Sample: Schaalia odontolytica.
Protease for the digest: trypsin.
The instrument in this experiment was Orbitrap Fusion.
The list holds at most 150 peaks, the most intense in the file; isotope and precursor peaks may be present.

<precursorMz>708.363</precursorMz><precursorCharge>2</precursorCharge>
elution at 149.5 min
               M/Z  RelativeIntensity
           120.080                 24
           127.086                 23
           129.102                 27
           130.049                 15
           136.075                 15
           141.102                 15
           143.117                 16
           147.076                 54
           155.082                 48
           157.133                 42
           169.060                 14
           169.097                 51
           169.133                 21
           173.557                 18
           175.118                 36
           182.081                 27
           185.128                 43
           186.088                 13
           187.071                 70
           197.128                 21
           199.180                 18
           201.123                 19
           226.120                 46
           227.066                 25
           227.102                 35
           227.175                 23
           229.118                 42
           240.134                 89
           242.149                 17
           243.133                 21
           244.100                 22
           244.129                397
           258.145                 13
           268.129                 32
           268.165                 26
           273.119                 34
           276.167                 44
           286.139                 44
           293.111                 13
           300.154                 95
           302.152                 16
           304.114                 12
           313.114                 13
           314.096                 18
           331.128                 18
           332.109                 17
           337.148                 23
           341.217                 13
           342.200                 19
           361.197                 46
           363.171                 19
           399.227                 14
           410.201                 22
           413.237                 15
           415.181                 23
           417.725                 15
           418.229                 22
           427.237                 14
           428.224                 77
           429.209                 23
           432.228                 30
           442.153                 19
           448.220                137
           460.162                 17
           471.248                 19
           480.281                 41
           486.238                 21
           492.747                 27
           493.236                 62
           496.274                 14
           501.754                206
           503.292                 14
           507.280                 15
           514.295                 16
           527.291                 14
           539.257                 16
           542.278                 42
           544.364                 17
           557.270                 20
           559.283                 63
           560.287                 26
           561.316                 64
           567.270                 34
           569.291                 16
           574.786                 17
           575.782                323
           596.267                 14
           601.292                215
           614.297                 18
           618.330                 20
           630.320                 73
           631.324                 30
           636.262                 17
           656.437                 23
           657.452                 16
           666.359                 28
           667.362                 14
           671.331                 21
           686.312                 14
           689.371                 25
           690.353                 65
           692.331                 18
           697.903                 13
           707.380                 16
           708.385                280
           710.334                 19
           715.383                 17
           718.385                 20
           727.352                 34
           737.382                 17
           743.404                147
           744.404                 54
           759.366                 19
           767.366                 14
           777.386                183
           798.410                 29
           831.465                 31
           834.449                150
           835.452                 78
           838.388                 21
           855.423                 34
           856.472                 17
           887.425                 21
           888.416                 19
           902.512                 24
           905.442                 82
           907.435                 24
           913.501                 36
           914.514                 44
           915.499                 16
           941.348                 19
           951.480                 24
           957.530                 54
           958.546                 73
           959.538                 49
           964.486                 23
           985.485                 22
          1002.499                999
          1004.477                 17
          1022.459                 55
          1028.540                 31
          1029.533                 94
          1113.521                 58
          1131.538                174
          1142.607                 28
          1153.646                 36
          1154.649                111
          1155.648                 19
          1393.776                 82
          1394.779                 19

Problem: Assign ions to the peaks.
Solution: 147.076 = y1 +Q, 244.129 = y2 +P, 448.220 = y4 +FG, 618.330 = y6 +GI, 689.371 = y7 +A, 187.071 = b2 +AD, 300.154 = b3 +L, 413.237 = b4 +L, 542.278 = b5 +E, 727.352 = b7 +AN, 798.410 = b8 +A, 855.423 = b9 +G, 130.049 = y1-NH3, 226.120 = y2-H2O, 227.102 = y2-NH3, 601.292 = y6-NH3, 985.485 = y10-H2O, 169.060 = b2-H2O, 710.334 = b7-NH3, 838.388 = b9-NH3, 951.480 = b10-NH3, 242.149 = internal AGI, 342.200 = internal DLL, 471.248 = internal DLLE, 120.080 = immonium F

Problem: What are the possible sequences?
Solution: ADLLEANAGIFGPQ (firm)

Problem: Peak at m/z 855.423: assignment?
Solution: m/z 855.423 = b9; the first 9 residues (ADLLEANAG), charge 1+.

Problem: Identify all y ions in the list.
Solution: y1, y2, y4, y6 and y7.

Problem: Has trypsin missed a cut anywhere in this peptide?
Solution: No missed cleavages.